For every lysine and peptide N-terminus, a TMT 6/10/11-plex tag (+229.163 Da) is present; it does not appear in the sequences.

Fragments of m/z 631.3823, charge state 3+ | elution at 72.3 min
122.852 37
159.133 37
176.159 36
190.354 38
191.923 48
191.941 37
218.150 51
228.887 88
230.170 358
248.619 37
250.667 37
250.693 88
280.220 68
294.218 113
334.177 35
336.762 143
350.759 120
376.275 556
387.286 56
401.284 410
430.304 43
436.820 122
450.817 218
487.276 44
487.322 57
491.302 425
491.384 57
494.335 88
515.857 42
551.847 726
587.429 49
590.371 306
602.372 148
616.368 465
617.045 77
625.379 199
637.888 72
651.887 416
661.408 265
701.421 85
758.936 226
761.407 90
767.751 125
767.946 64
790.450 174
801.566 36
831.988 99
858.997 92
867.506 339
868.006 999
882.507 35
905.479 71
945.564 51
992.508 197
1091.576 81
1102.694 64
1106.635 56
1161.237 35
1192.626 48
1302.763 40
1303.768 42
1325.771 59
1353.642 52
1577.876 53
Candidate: KITVSDEAVDK
ID confidence: 99%
PTMs: only the fixed ones | Theoretical neutral mass: 1891.1235 Da | Cleavages seen: 10 of 10 | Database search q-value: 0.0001 | Protein: Uncharacterized protein (BWR10_07550, A0A2A5L757) | Position in protein: 15-25 | Organism: Lacticaseibacillus rhamnosus | Precursor neutral mass: 1891.125 Da | Order taken from the database: none
Peak assignments:
y1: 376.275
y2: 491.302
y3: 590.371
y4: 661.408
y5: 790.450
y6: 905.479
y7: 992.508
y8: 1091.576
y9: 1192.626
b1: 587.429
b1^2+: 294.218
b2^2+: 350.759
b3: 801.566
b3^2+: 401.284
b4^2+: 450.817
b5^2+: 494.335
b6: 1102.694
b6^2+: 551.847
b7^2+: 616.368
b8: 1302.763
b8^2+: 651.887
b9^2+: 701.421
b10^2+: 758.936
precursor-H2O^3+: 625.379
tag ion: 230.170
b8 13C: 1303.768

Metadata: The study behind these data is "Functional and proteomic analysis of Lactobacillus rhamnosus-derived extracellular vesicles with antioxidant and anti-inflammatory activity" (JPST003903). The sample is from Lacticaseibacillus rhamnosus. Recorded for this sample: strain: BS-Pro-8 (KCTC 15876BP); material: bacterial vesicles (extracellular vesicles and cell-derived vesicles, pooled); method: TMT 6-plex, nano-LC C18, Orbitrap Exploris 480; tmt channels: extracellular vesicles and cell-derived vesicles. Proteins were digested with trypsin. Fragmentation = HCD.